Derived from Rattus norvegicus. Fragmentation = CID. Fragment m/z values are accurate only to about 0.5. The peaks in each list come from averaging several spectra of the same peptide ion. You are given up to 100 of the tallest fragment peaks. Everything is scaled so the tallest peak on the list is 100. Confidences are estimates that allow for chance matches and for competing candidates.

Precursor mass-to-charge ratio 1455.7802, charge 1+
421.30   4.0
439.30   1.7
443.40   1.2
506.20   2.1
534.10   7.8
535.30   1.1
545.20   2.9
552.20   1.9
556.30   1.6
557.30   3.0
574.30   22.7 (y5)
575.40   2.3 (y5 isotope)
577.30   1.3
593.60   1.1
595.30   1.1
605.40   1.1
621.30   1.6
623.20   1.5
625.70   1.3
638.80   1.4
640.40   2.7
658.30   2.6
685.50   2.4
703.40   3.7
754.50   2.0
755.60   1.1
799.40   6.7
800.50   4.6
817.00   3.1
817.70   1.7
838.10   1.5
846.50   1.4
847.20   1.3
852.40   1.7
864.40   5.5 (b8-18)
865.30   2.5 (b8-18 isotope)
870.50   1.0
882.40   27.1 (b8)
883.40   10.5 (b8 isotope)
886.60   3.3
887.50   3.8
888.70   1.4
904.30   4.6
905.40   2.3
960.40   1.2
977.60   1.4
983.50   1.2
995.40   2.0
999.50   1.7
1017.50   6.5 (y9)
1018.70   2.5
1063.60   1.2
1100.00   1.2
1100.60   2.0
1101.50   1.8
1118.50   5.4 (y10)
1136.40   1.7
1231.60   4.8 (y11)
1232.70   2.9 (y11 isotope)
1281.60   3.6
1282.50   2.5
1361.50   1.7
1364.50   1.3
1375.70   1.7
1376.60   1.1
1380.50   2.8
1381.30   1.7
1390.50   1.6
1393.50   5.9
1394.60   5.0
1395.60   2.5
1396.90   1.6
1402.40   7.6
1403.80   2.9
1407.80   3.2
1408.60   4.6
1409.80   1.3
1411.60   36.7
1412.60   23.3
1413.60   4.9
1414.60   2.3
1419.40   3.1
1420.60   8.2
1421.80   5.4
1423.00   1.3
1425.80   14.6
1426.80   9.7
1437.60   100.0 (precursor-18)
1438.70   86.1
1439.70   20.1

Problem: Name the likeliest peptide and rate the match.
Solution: Q[-17.0265]LLTLSNELSQAR, 99%

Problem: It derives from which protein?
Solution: Ezrin (Ezr, P31977), residues 530 to 542.

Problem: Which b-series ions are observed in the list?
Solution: b8.

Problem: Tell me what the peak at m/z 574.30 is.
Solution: The identity of the m/z 574.30 peak is y5: the last 5 residues (LSQAR), charge 1+.

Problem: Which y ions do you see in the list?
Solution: y5, y9, y10 and y11.